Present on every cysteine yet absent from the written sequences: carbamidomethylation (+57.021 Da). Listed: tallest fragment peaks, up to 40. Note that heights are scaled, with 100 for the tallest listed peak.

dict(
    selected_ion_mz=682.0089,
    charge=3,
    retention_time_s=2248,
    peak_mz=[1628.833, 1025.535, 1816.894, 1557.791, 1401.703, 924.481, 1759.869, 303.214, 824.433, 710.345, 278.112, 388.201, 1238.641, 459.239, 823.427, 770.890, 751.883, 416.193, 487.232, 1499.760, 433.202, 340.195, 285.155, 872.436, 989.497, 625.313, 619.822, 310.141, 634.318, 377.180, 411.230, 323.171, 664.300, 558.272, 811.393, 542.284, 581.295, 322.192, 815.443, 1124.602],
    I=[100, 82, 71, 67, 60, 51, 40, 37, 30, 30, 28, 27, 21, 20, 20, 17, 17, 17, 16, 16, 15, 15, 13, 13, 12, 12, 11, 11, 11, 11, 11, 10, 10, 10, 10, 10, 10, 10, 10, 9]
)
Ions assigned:
278.11	internal YN
285.16	b4
303.21	y2
377.18	internal VYN
388.20	a5
416.19	b5
459.24	a6
487.23	b6
581.30	y4
619.82	y10(2+)
625.31	b8-H2O
710.35	y5
770.89	y13-NH3(2+)
823.43	y6
924.48	y7
1025.54	y8
1124.60	y9
1238.64	y10
1401.70	y11
1557.79	y13
1628.83	y14
1759.87	y15
1816.89	y16
Possible sequences:
  GGLGMAGVYNVTTLEYDKR 99%
Elemental formula: C89H142N24O29S
Mass error: -2.3 ppm
Explained intensity: 78%
Cleavages seen: 13 of 18
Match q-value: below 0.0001
Taxon: Caulobacter vibrioides
Observed mass: 2043.005 Da

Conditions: Sample origin: Caulobacter vibrioides NA1000. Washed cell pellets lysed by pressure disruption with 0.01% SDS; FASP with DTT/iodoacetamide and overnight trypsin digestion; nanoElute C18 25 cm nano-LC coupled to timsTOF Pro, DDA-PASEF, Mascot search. Sample conditions: strain: NA1000; material: whole cells. The proteins underwent trypsin digestion. The mass spectrometer was timsTOF Pro.